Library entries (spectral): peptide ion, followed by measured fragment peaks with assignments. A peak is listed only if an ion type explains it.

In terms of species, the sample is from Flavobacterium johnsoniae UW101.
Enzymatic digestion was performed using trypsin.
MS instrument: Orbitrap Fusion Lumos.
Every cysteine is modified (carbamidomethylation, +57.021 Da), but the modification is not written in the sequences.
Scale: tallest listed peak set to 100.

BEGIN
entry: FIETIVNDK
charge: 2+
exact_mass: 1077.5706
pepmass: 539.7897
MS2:
- 120.080=89 immonium F
- 129.101=32 y(1)-H2O+
- 130.086=7 y(1)-NH3+
- 147.112=14 y(1)+
- 187.143=30 int TI-CO
- 215.138=16 int TI
- 233.164=100 a(2)+
- 261.159=16 b(2)+
- 262.139=16 y(2)+
- 376.181=24 y(3)+
- 475.250=27 y(4)+
- 588.333=17 y(5)+
- 689.381=17 y(6)+
- 800.409=12 b(7)-NH3+
- 818.421=67 y(7)+
END
Assignment confidence: 99%

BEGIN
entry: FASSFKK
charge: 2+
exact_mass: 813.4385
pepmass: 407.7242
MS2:
- 101.106=1 immonium K
- 120.080=100 immonium F
- 129.101=49 y(1)-H2O+
- 130.085=7 y(1)-NH3+
- 147.112=10 y(1)+
- 191.117=28 a(2)+
- 219.112=10 b(2)+
- 257.196=5 y(2)-H2O+
- 258.179=2 y(2)-NH3+
- 275.206=19 y(2)+
- 276.169=9 int FK
- 375.164=3 b(4)-H2O+
- 422.273=4 y(3)+
- 509.305=5 y(4)+
- 578.325=2 y(5)-H2O+
- 596.336=24 y(5)+
- 649.363=3 y(6)-H2O+
- 667.373=18 y(6)+
END
Assignment confidence: 99%

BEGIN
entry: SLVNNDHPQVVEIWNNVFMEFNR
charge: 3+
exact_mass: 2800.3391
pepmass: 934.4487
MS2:
- 158.091=4 y(1)-NH3+
- 159.090=46 immonium W
- 173.127=42 a(2)+
- 175.117=16 y(1)+
- 186.122=4 int VN-CO
- 201.122=25 b(2)+
- 214.117=5 int VN
- 226.117=7 int PQ
- 229.091=10 int NN
- 229.117=6 int VE
- 235.118=3 int HP
- 251.119=4 int FM-CO
- 261.088=3 int ME
- 272.133=9 y(2)-NH3+
- 272.173=3 int IW-CO
- 279.114=3 int FM
- 289.160=7 y(2)+
- 300.169=3 int IW
- 300.189=4 b(3)+
- 301.128=11 int WN
- 325.184=8 int PQV
- 328.159=8 int VNN
- 408.156=7 int FME
- 415.169=5 int WNN
- 419.200=5 y(3)-NH3+
- 424.253=5 int PQVV
- 436.227=22 y(3)+
- 443.187=4 int VNND
- 481.178=3 int NNDH
- 552.771=5 b(10)++
- 553.291=6 int PQVVE
- 565.269=18 y(4)+
- 643.300=6 b(6)+
- 666.825=3 b(12)++
- 696.309=29 y(5)+
- 752.363=12 a(7)+
- 762.346=3 b(7)-H2O+
- 763.334=6 b(7)-NH3+
- 780.358=28 b(7)+
- 826.350=5 y(6)-NH3+
- 843.376=100 y(6)+
- 942.444=26 y(7)+
- 987.458=4 b(9)-H2O+
- 988.442=5 b(9)-NH3+
- 1005.468=20 b(9)+
- 1039.461=5 y(8)-NH3+
- 1056.486=30 y(8)+
- 1076.541=12 a(10)+
- 1087.514=5 b(10)-NH3+
- 1104.535=28 b(10)+
- 1153.502=16 y(9)-NH3+
- 1170.528=45 y(9)+
- 1175.610=4 a(11)+
- 1186.580=3 b(11)-NH3+
- 1203.602=16 b(11)+
- 1304.649=3 a(12)+
- 1305.653=4 a(12)+ 13C
- 1315.619=8 b(12)-NH3+
- 1332.644=53 b(12)+
- 1339.585=9 y(10)-NH3+
- 1356.606=27 y(10)+
- 1417.736=6 a(13)+
- 1428.703=4 b(13)-NH3+
- 1445.727=23 b(13)+
- 1469.688=6 y(11)+
- 1598.739=4 y(12)+
- 1697.793=3 y(13)+
END
Assignment confidence: 99%

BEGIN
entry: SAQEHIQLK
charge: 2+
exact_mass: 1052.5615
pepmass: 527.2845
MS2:
- 101.070=21 immonium Q
- 110.070=26 immonium H
- 129.101=100 y(1)-H2O+
- 130.085=30 y(1)-NH3+
- 131.081=39 a(2)+
- 147.112=62 y(1)+
- 159.076=25 b(2)+
- 260.195=26 y(2)+
- 371.228=13 y(3)-NH3+
- 388.254=16 y(3)+
- 439.246=17 y(7)-H2O++
- 439.740=33 y(7)-NH3++
- 445.720=57 b(8)-NH3++
- 501.337=25 y(4)+
- 525.239=13 a(5)+
- 553.234=20 b(5)+
- 638.395=20 y(5)+
- 666.317=15 b(6)+
- 749.434=11 y(6)-H2O+
- 767.437=31 y(6)+
- 776.357=11 b(7)-H2O+
- 878.468=14 y(7)-NH3+
- 890.429=22 b(8)-NH3+
- 895.494=25 y(7)+
END
Assignment confidence: 99%

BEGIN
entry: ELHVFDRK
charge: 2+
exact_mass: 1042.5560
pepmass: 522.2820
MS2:
- 102.054=2 a(1)+
- 110.070=49 immonium H
- 129.101=6 y(1)-H2O+
- 130.085=2 y(1)-NH3+
- 147.112=3 y(1)+
- 209.138=18 int HV-CO
- 215.138=26 a(2)+
- 223.154=1 int LH-CO
- 225.122=2 b(2)-H2O+
- 237.133=20 int HV
- 243.133=2 b(2)+
- 251.149=9 int LH
- 285.202=1 y(2)-H2O+
- 286.186=4 y(2)-NH3+
- 303.212=25 y(2)+
- 350.216=3 int LHV
- 362.180=49 b(3)-H2O+
- 380.191=48 b(3)+
- 392.215=5 y(6)-H2O++
- 392.710=4 y(6)-NH3++
- 401.220=97 y(6)++
- 418.238=9 y(3)+
- 419.202=4 int FDR
- 440.224=2 b(7)-H2O++
- 440.720=2 b(7)-NH3++
- 449.230=21 b(7)++
- 451.265=2 a(4)+
- 457.761=11 y(7)++
- 461.248=11 b(4)-H2O+
- 479.259=6 b(4)+
- 499.227=3 int HVFD
- 513.277=45 p-H2O++
- 518.269=3 int VFDR
- 547.295=5 y(4)-H2O+
- 548.280=6 y(4)-NH3+
- 565.305=100 y(4)+
- 608.314=2 b(5)-H2O+
- 626.325=1 b(5)+
- 646.363=6 y(5)-H2O+
- 647.351=6 y(5)-NH3+
- 664.373=100 y(5)+
- 723.341=4 b(6)-H2O+
- 741.351=3 b(6)+
- 784.410=2 y(6)-NH3+
- 801.430=32 y(6)+
- 897.451=4 b(7)+
END
Assignment confidence: 99%

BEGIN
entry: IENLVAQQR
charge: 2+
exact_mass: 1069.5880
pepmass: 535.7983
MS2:
- 102.054=3 immonium E
- 158.091=1 y(1)-NH3+
- 175.118=10 y(1)+
- 185.164=2 int LV-CO
- 200.138=14 int NL-CO
- 213.159=2 int LV
- 215.138=45 a(2)+
- 226.081=3 int EN-H2O
- 228.133=8 int NL
- 243.133=39 b(2)+
- 244.092=8 int EN
- 286.150=5 y(2)-NH3+
- 303.176=6 y(2)+
- 327.201=6 int NLV
- 328.160=1 int AQQ
- 329.180=3 a(3)+
- 339.165=5 b(3)-H2O+
- 340.148=1 b(3)-NH3+
- 357.175=47 b(3)+
- 414.207=3 y(3)-NH3+
- 431.234=13 y(3)+
- 442.264=8 a(4)+
- 456.243=3 int ENLV
- 470.259=7 b(4)+
- 485.245=5 y(4)-NH3+
- 502.271=86 y(4)+
- 584.312=5 y(5)-NH3+
- 601.339=90 y(5)+
- 714.422=29 y(6)+
- 811.437=11 y(7)-NH3+
- 828.463=100 y(7)+
- 939.496=4 y(8)-H2O+
- 940.482=10 y(8)-NH3+
- 957.505=28 y(8)+
END
Assignment confidence: 99%